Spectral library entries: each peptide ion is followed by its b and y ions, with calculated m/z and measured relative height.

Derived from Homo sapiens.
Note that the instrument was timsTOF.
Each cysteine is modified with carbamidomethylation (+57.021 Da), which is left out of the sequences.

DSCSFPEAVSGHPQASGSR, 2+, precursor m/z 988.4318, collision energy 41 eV
<pre>
• 597.197,48 = b5
• 702.353,78 = y7
• 839.412,100 = y8
• 896.433,86 = y9
• 1274.511,68 = b12
• 1379.666,51 = y14
</pre>

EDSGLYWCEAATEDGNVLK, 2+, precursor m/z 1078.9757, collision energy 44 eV
<pre>
• 389.130,100 = b4
• 502.214,61 = b5
• 665.278,60 = b6
• 851.357,58 = b7
• 875.447,89 = y8
• 1017.521,54 = y10
• 1146.564,79 = y11
• 1306.594,81 = y12
• 1655.737,81 = y14
</pre>

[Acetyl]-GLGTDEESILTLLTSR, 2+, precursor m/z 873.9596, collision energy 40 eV
<pre>
• 270.145,100 = b3
• 363.199,59 = y3
• 371.193,45 = b4
• 476.283,26 = y4
• 589.367,93 = y5
• 690.414,63 = y6
• 744.305,19 = b7
• 803.499,31 = y7
• 831.337,32 = b8
• 916.583,77 = y8
• 944.421,43 = b9
• 1003.615,75 = y9
• 1057.505,19 = b10
• 1132.657,26 = y10
• 1261.700,56 = y11
• 1376.727,21 = y12
• 1477.774,31 = y13
• 1534.796,22 = y14
</pre>

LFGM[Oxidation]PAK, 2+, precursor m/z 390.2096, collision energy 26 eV
<pre>
• 218.150,41 = y2
• 465.217,50 = b4
• 519.260,100 = y5
• 633.307,38 = b6
• 666.328,82 = y6
</pre>

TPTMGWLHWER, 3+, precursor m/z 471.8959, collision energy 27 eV
<pre>
• 304.162,28 = y2
• 314.154,42 = y4++
• 370.696,57 = y5++
• 488.217,14 = b5
• 490.241,20 = y3
• 492.246,41 = y7++
• 557.766,100 = y8++
• 608.290,31 = y9++
• 627.300,46 = y4
• 656.816,34 = y10++
• 674.297,24 = b6
• 740.384,40 = y5
• 924.440,26 = b8
• 926.463,13 = y6
• 983.485,27 = y7
• 1114.525,21 = y8
• 1215.573,34 = y9
</pre>

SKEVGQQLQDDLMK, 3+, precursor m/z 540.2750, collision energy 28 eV
<pre>
• 379.196,38 = b7++
• 621.291,49 = y5
• 629.325,100 = b6
• 749.350,86 = y6
• 757.384,32 = b7
• 870.468,30 = b8
</pre>

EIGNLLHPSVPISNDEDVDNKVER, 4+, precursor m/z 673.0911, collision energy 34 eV
<pre>
• 323.188,69 = y5++
• 403.230,19 = y3
• 430.235,85 = y7++
• 487.749,96 = y8++
• 527.282,36 = b5
• 531.325,79 = y4
• 552.270,67 = y9++
• 645.368,23 = y5
• 666.805,75 = y11++
• 710.321,91 = y12++
• 760.395,56 = y6
• 766.863,57 = y13++
• 815.389,53 = y14++
• 859.463,48 = y7
• 864.924,75 = y15++
• 908.440,48 = y16++
• 956.966,61 = y17++
• 961.510,24 = b9
• 974.490,21 = y8
• 1025.495,100 = y18++
• 1060.579,31 = b10
• 1103.533,40 = y9
• 1218.560,47 = y10
• 1419.635,82 = y12
</pre>

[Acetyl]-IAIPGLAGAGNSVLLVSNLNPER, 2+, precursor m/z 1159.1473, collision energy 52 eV
<pre>
• 227.139,88 = b2
• 340.223,100 = b3
• 401.214,50 = y3
• 515.257,46 = y4
• 607.381,53 = b6
• 628.341,53 = y5
• 678.419,28 = b7
• 735.440,62 = b8
• 806.477,29 = b9
• 829.416,59 = y7
• 863.499,41 = b10
• 928.485,34 = y8
• 1041.569,59 = y9
• 1064.573,38 = b12
• 1154.653,55 = y10
• 1253.721,60 = y11
• 1276.726,55 = b14
• 1340.753,65 = y12
</pre>

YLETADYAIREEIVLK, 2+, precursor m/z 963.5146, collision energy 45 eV
<pre>
• 507.245,77 = b4
• 578.282,72 = b5
• 601.392,100 = y5
• 693.309,50 = b6
• 730.435,53 = y6
• 1040.494,86 = b9
• 1233.720,59 = y10
• 1348.747,77 = y11
• 1454.680,52 = b12
• 1567.764,94 = b13
</pre>

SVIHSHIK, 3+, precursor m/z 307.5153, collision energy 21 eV
<pre>
• 260.197,34 = y2
• 311.177,99 = y5++
• 367.719,100 = y6++
• 397.256,17 = y3
• 437.251,22 = b4
• 484.288,51 = y4
• 524.283,14 = b5
• 621.347,58 = y5
• 661.342,27 = b6
• 734.431,20 = y6
</pre>

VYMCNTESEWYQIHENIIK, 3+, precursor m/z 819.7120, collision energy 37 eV
<pre>
• 263.139,78 = b2
• 373.281,35 = y3
• 394.180,55 = b3
• 487.324,55 = y4
• 554.210,35 = b4
• 616.366,36 = y5
• 672.359,47 = y10++
• 736.880,50 = y11++
• 753.425,57 = y6
• 769.301,51 = b6
• 780.396,42 = y12++
• 844.918,100 = y13++
• 866.509,47 = y7
• 895.441,50 = y14++
• 952.463,50 = y15++
• 994.568,34 = y8
• 1032.478,30 = y16++
• 1097.998,32 = y17++
• 1099.469,51 = b17++
• 1114.418,42 = b9
• 1343.711,22 = y10
• 1591.619,22 = b12
</pre>

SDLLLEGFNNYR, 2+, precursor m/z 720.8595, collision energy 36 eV
<pre>
• 203.066,35 = b2
• 316.150,100 = b3
• 338.182,67 = y2
• 429.234,31 = b4
• 452.225,36 = y3
• 542.318,34 = b5
• 566.268,30 = y4
• 671.361,33 = b6
• 713.337,16 = y5
• 728.383,15 = b7
• 770.358,71 = y6
• 899.401,24 = y7
• 989.494,14 = b9
• 1012.485,46 = y8
• 1125.569,50 = y9
</pre>